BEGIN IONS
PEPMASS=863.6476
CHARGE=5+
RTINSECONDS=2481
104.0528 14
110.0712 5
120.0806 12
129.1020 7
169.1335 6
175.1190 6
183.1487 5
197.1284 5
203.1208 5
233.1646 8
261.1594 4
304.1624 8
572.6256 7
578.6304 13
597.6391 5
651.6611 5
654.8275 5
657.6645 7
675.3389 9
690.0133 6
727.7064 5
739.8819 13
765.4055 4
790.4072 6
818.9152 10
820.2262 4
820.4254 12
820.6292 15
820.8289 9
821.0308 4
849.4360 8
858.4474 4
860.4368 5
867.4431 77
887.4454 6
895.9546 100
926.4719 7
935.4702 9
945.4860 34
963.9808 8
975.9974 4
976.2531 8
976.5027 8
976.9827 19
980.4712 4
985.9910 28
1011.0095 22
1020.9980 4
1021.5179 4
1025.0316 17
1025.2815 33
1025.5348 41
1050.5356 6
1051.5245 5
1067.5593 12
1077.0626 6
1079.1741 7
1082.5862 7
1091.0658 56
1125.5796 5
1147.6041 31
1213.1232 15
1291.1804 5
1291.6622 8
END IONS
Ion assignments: 175.1190 = y1 | 304.1624 = y2 | 654.8275 = y10²⁺ | 739.8819 = y12²⁺ | 790.4072 = y13²⁺ | 818.9152 = y14²⁺ | 867.4431 = y15²⁺ | 578.6304 = y15³⁺ | 895.9546 = y16²⁺ | 597.6391 = y16³⁺ | 945.4860 = y17²⁺ | 1011.0095 = y18²⁺ | 1067.5593 = y19²⁺ | 1125.5796 = y30³⁺ | 849.4360 = b14²⁺ | 935.4702 = b16²⁺ | 985.9910 = b17²⁺ | 657.6645 = b17³⁺ | 690.0133 = b18³⁺ | 1091.0658 = b19²⁺ | 727.7064 = b19³⁺ | 1147.6041 = b20²⁺ | 765.4055 = b20³⁺ | 1213.1232 = b21²⁺ | 1291.1804 = b23²⁺ | 858.4474 = y15-H2O²⁺ | 887.4454 = y16-NH3²⁺ | 926.4719 = b16-H2O²⁺ | 976.9827 = b17-H2O²⁺ | 104.0528 = immonium M | 110.0712 = immonium H | 120.0806 = immonium F
What it could be:
  VFVHTNKNFRLPEDGDTPIIMVGPGTGIAPFRAFWEER, probability 90%
Theoretical neutral mass: 4313.1844 Da
Precursor error: +4.0 ppm
Share of listed intensity explained: 67%
Bond coverage: 16 of 37
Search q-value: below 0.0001
Source protein: assimilatory sulfite reductase (NADPH) (Amuc_0631, B2UPJ1)
Residues: 215-252
Taxon: Akkermansia muciniphila

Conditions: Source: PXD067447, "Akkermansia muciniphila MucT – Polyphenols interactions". Sample from Akkermansia muciniphila ATCC BAA-835. Conditions of this sample: strain: MucT (ATCC BAA-835); material: cells; medium: basal medium; treatment: vehicle control; time: 21 h. The peptides come from proteins digested with trypsin. Fragmentation by HCD; spectra measured on Orbitrap Exploris 480.